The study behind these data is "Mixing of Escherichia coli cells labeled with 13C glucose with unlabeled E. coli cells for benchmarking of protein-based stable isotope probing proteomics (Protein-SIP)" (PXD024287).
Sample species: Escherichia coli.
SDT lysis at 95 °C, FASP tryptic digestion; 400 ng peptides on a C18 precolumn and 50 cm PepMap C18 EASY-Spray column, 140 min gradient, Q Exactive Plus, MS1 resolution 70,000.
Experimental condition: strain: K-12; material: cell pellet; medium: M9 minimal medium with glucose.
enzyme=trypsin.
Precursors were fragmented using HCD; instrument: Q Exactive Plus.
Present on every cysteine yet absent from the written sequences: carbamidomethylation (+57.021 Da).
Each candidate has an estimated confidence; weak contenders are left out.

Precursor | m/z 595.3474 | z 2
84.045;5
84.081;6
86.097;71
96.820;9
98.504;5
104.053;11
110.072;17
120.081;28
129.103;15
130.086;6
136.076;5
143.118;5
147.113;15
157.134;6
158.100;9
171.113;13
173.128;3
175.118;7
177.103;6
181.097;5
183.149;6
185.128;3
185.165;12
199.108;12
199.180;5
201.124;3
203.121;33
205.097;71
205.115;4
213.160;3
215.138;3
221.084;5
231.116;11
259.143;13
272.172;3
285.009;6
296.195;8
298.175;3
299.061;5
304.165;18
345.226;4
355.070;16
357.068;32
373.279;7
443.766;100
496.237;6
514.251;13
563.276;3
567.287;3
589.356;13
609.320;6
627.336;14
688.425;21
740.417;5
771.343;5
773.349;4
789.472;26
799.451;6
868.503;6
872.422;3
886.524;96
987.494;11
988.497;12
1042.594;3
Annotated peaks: 147.11 y_1 +K | 373.28 y_3 +II | 589.36 y_5 +TD | 688.43 y_6 +V | 789.47 y_7 +T | 886.52 y_8 +P | 443.77 y_8^2+ | 205.10 b_2 +FG | 304.17 b_3 +V | 129.10 y_1-H2O | 130.09 y_1-NH3 | 177.10 a_2 | 171.11 int PT-CO | 173.13 int TV-CO | 181.10 int PT-H2O | 199.11 int PT | 201.12 int TV | 298.18 int VPT | 514.25 int PTVTD | 627.34 int PTVTDI | 84.08 Imm-K-NH3 | 86.10 Imm-L/I | 120.08 Imm-F
Possible identities:
* FGVPTVTDIIK	99%
Mass error: +4.0 ppm
Intensity explained: 64%
Cleavages seen: 7 of 10
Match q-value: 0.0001
Protein: Protein YhgF (yhgF, P46837)
Species: Escherichia coli
Precursor neutral mass: 1188.680 Da